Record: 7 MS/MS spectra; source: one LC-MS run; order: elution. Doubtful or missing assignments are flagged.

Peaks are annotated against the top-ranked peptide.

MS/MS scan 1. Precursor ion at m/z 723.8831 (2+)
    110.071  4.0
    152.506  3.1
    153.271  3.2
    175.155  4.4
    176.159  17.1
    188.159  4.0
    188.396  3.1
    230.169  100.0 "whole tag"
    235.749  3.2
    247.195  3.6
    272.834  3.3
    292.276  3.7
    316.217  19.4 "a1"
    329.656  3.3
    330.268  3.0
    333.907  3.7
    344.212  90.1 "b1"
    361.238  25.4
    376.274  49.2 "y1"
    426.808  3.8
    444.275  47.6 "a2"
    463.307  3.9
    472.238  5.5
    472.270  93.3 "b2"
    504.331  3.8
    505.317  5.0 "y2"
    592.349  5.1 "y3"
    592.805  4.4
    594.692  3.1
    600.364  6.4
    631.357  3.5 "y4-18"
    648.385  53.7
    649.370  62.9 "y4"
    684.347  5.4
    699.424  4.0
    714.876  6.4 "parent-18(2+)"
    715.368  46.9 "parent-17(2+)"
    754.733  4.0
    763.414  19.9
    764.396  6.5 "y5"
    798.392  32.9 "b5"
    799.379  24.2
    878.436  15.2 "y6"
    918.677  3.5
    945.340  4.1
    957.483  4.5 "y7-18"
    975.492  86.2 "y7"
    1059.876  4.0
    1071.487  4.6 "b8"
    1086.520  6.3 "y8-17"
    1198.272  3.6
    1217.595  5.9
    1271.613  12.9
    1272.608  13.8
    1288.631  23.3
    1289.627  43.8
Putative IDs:
  (tmt)-NQPNDGSQ(deam)K(tmt) - 90%
  (tmt)-NQPN(deam)DGSQK(tmt) - 5%
The fragments leave the site open.
Precursor error: +0.0 ppm

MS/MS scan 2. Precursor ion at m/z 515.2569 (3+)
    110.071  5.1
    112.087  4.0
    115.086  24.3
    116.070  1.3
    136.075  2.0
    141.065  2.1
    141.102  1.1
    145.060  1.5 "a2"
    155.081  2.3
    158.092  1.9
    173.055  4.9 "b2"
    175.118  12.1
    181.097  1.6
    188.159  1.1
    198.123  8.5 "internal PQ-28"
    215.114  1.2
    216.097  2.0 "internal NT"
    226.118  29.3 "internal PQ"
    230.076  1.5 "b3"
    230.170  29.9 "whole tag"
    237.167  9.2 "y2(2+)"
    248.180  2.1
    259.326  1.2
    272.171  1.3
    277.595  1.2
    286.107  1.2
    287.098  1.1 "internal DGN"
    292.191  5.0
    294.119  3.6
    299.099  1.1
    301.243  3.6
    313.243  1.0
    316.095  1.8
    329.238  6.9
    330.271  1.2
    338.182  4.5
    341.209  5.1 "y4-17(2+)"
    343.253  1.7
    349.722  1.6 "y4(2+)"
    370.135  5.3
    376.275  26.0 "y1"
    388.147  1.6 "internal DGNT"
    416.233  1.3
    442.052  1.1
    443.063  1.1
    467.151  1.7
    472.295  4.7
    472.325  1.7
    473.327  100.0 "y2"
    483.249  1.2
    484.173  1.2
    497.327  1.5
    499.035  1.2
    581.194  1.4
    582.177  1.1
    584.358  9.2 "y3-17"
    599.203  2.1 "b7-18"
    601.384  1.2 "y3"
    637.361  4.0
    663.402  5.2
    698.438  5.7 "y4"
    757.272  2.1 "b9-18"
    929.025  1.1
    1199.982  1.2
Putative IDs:
  DGGDGNTASAPQPK(tmt) - 90%
Precursor error: +0.8 ppm

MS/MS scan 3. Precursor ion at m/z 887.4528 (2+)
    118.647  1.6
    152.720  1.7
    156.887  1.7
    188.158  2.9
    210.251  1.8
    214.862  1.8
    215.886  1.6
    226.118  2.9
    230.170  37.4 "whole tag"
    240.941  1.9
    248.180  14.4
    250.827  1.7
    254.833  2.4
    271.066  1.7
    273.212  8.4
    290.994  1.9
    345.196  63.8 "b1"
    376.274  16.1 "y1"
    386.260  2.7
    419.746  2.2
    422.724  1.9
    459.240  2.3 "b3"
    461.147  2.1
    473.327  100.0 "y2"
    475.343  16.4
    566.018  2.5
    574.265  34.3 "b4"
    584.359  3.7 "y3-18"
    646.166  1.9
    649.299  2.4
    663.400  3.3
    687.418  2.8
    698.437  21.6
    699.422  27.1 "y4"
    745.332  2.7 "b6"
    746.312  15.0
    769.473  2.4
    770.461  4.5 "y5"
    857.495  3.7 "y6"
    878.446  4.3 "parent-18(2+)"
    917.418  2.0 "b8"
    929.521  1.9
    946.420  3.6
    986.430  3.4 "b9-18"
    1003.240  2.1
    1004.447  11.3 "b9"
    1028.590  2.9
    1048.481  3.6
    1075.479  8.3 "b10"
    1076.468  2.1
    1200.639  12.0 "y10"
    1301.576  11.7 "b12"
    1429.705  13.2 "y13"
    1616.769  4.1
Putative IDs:
  (tmt)-DGGDGNTASAPQ(deam)PK(tmt) - 98%
Precursor error: -2.0 ppm

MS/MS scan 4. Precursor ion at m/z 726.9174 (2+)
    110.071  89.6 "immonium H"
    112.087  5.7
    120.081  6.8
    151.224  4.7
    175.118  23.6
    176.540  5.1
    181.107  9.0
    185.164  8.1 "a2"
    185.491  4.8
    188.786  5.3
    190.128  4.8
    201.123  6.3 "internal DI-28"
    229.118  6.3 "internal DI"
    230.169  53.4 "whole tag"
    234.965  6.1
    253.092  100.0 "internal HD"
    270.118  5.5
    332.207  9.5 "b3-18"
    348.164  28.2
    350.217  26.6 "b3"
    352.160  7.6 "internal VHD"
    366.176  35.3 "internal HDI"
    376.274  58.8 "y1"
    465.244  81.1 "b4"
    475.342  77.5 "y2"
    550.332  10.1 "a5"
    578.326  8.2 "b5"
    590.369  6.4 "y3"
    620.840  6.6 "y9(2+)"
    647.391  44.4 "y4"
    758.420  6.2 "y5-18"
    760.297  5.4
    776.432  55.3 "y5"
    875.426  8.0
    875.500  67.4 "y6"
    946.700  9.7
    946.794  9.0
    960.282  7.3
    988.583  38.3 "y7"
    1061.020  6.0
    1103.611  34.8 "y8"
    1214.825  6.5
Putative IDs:
  LVHDIVEGDVK(tmt) - 99%
Precursor error: +1.1 ppm

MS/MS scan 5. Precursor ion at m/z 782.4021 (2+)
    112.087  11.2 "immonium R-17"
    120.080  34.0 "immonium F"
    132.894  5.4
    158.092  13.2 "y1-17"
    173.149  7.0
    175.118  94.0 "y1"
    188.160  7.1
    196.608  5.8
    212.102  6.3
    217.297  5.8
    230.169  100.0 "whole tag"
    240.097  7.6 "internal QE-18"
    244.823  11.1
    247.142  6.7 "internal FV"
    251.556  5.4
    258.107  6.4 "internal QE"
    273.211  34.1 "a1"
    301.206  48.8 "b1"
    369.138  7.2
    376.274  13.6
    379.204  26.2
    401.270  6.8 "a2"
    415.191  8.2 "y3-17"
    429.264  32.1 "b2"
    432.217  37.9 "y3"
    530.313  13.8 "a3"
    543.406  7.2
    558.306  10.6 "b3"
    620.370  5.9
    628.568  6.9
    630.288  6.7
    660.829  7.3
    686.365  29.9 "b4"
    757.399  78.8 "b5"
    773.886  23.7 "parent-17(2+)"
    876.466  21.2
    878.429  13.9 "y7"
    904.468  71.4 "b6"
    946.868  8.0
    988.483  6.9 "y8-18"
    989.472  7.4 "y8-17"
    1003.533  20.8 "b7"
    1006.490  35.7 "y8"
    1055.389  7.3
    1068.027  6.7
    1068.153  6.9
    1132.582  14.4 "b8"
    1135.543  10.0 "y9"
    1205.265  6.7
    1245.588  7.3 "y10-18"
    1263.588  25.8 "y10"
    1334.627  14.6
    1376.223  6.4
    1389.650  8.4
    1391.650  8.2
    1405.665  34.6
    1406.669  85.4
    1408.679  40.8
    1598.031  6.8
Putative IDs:
  (tmt)-AQEQAFVEQQ(deam)R - 85%
  (tmt)-AQEQAFVEQ(deam)QR - 15%
The fragments leave the site open.
Precursor error: +0.3 ppm

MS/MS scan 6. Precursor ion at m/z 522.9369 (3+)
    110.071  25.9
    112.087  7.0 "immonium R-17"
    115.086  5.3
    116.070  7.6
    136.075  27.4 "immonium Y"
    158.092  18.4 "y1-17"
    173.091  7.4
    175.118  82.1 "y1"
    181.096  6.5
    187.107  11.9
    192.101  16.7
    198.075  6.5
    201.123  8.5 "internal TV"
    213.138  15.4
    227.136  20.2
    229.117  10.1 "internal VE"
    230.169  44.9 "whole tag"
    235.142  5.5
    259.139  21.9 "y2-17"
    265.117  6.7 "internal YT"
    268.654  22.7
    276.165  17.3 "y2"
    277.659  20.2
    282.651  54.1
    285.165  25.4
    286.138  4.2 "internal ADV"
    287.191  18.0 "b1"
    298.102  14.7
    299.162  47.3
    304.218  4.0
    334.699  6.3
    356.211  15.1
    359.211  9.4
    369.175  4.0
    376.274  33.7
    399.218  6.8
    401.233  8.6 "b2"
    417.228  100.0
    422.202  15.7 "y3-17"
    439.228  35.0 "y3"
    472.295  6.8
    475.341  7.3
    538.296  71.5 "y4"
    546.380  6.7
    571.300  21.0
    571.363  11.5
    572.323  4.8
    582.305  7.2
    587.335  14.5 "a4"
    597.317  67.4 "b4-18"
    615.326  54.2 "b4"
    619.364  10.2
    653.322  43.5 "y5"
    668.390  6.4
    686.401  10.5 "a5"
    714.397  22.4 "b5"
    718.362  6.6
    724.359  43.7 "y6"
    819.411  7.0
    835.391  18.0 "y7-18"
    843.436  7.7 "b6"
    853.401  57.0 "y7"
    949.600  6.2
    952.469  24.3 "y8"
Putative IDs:
  (tmt)-GNP(ox)TVEADVYTR - 65%

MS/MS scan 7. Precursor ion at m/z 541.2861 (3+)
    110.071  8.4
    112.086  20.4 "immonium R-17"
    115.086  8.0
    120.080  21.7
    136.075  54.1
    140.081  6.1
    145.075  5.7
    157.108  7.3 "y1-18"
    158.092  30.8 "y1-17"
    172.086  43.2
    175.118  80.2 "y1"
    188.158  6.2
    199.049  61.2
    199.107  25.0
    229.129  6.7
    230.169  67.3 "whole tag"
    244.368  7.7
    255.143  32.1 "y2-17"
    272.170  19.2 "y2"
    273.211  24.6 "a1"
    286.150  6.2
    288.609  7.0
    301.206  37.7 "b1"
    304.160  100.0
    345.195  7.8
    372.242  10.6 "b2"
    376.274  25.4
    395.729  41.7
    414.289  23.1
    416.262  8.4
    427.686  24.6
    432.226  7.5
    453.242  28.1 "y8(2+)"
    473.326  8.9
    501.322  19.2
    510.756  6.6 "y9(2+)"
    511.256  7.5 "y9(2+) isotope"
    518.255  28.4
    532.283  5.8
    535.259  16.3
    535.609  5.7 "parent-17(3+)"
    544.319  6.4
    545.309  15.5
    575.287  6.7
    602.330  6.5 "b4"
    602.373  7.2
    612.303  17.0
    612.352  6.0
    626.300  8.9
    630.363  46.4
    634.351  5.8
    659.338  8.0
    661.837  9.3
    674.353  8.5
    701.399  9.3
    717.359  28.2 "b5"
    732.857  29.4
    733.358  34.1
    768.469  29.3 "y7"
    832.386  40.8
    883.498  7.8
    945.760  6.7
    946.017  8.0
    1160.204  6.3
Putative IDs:
  (tmt)-AATEDDVVAQVPR, carrying a sodium ion in place of a proton (+21.982 Da) at an undetermined site - 90%

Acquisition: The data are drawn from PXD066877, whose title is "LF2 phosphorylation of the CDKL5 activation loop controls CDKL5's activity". The biological source of the sample is Chlamydomonas reinhardtii. The sample: method: TMT 6-plex, Q Exactive Plus. Cleavage enzyme: trypsin. Note that fragmentation was by HCD.